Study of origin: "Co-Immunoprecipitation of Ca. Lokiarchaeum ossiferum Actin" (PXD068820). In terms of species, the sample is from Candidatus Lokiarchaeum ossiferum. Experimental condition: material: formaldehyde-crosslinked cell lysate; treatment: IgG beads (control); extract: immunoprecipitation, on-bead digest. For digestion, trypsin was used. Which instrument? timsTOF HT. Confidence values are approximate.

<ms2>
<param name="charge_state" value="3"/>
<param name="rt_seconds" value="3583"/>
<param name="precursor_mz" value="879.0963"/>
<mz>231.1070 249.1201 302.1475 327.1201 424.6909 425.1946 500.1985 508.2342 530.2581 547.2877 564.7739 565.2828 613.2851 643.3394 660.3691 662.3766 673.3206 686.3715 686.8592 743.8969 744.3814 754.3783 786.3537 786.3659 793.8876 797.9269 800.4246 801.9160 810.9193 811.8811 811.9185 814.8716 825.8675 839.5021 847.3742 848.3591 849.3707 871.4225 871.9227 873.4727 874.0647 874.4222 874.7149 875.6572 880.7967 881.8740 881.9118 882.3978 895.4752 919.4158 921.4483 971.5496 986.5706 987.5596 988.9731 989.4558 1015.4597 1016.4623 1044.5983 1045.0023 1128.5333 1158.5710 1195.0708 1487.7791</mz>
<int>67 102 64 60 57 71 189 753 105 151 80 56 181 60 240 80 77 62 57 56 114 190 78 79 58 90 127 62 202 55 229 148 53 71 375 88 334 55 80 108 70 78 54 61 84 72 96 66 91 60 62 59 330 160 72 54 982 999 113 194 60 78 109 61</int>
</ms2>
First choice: FTANIINVIGPETDIPAPDMNTGGR plus a sodium ion in place of a proton (+21.982 Da), site not determined (confidence 40%)
Neutral mass: 2634.267 Da
Peak labels: 1016.4623 [y10 iso1] | 1015.4597 [y10] | 508.2342 [y10^2] | 847.3742 [y8] | 986.5706 [b9] | 660.3691 [b6] | 1045.0023 [y20^2] | 613.2851 [y12-H2O^2] | 547.2877 [b5] | 873.4727 [b8] | 530.2581 [b5-NH3] | 249.1201 [b2] | 881.9118 [y17^2] | 564.7739 [y11^2] | 1158.5710 [y22^2] | 302.1475 [b3-H2O] | 643.3394 [b6-NH3] | 1128.5333 [y11]